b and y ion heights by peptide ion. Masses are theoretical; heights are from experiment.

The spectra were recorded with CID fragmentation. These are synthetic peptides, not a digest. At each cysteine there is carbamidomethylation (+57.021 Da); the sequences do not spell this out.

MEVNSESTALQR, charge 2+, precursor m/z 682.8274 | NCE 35
1. 261.090|43 b2
2. 303.178|25 y2
3. 360.159|26 b3
4. 416.262|51 y3
5. 446.230|2 y8(2+)
6. 474.202|21 b4
7. 487.299|40 y4
8. 503.252|2 y9(2+)
9. 552.786|52 y10(2+)
10. 561.234|82 b5
11. 588.346|32 y5
12. 617.307|4 y11(2+)
13. 675.378|100 y6
14. 690.276|5 b6
15. 777.308|10 b7
16. 804.421|53 y7
17. 878.356|9 b8
18. 891.453|68 y8
19. 949.393|18 b9
20. 1005.496|89 y9
21. 1062.477|15 b10
22. 1104.564|60 y10
23. 1190.536|18 b11
24. 1233.607|2 y11

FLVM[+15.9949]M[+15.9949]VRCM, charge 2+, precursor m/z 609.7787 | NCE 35
1. 261.160|37 b2
2. 310.089|22 y2
3. 356.651|1 y5(2+)
4. 360.228|13 b3
5. 430.168|10 y6(2+)
6. 455.238|4 b7(2+)
7. 466.190|70 y3
8. 479.702|100 y7(2+)
9. 507.264|14 b4
10. 535.253|59 b8(2+)
11. 536.245|27 y8(2+)
12. 565.258|26 y4
13. 654.299|10 b5
14. 712.294|32 y5
15. 753.367|25 b6
16. 859.329|63 y6
17. 909.469|35 b7
18. 958.398|50 y7
19. 1069.499|2 b8
20. 1071.482|2 y8

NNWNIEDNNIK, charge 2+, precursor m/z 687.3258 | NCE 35
1. 229.093|10 b2
2. 260.197|5 y2
3. 374.240|7 y3
4. 415.172|42 b3
5. 423.222|1 y7(2+)
6. 480.243|2 y8(2+)
7. 488.283|20 y4
8. 529.215|24 b4
9. 573.283|16 y9(2+)
10. 603.310|30 y5
11. 630.304|16 y10(2+)
12. 642.299|45 b5
13. 732.352|100 y6
14. 771.342|6 b6
15. 845.436|43 y7
16. 886.369|12 b7
17. 959.479|91 y8
18. 1000.412|5 b8
19. 1114.455|6 b9
20. 1145.559|36 y9
21. 1227.539|12 b10

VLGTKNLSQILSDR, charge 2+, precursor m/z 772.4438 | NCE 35
1. 270.181|1 b3
2. 290.146|2 y2
3. 371.229|5 b4
4. 377.178|12 y3
5. 490.262|18 y4
6. 499.324|4 b5
7. 584.358|1 b11(2+)
8. 587.333|13 y10(2+)
9. 603.346|14 y5
10. 613.367|6 b6
11. 627.874|2 b12(2+)
12. 637.857|11 y11(2+)
13. 666.367|55 y12(2+)
14. 722.910|29 y13(2+)
15. 726.451|14 b7
16. 731.405|14 y6
17. 813.483|4 b8
18. 818.437|62 y7
19. 931.521|41 y8
20. 941.541|4 b9
21. 1045.564|100 y9
22. 1054.625|7 b10
23. 1167.710|8 b11
24. 1173.659|18 y10
25. 1254.742|2 b12
26. 1274.706|2 y11
27. 1331.728|15 y12
28. 1369.769|12 b13

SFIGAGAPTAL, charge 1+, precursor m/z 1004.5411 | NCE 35
1. 401.239|53 y4
2. 472.277|7 y5
3. 476.250|2 b5
4. 529.298|9 y6
5. 533.272|2 b6
6. 600.335|7 y7
7. 604.309|55 b7
8. 657.357|30 y8
9. 701.362|2 b8
10. 770.441|17 y9
11. 802.409|16 b9
12. 873.446|100 b10
13. 917.509|1 y10